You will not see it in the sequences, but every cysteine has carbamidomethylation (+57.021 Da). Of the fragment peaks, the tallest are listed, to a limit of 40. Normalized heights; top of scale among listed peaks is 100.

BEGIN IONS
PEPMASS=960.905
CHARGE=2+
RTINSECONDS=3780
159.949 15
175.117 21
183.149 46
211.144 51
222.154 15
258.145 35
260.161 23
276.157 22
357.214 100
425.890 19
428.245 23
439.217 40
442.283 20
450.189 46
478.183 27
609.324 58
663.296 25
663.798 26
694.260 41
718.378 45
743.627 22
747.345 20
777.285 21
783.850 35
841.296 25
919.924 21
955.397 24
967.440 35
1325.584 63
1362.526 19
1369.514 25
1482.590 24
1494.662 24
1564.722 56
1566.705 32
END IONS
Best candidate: WN[Ammonia-loss]GHTDM[Oxidation]IDQDGLYEK, 0.70
Precursor neutral mass: 1919.795 Da
Peak labels:
mz,ion
609.324,y5
450.189,a4
694.260,b6
439.217,y3
258.145,y2-H2O
967.440,y8
478.183,b4
841.296,b7
1369.514,b12
1482.590,b13
276.157,y2

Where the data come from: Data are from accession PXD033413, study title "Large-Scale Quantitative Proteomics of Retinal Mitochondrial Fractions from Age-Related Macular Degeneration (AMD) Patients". Species of origin: Homo sapiens. The sample: material: retinal pigment epithelium, organelle-enriched fraction; clinical group: no AMD (Minnesota Grading System stage 1). Digestion was done with trypsin. Data acquired on Orbitrap Fusion Lumos.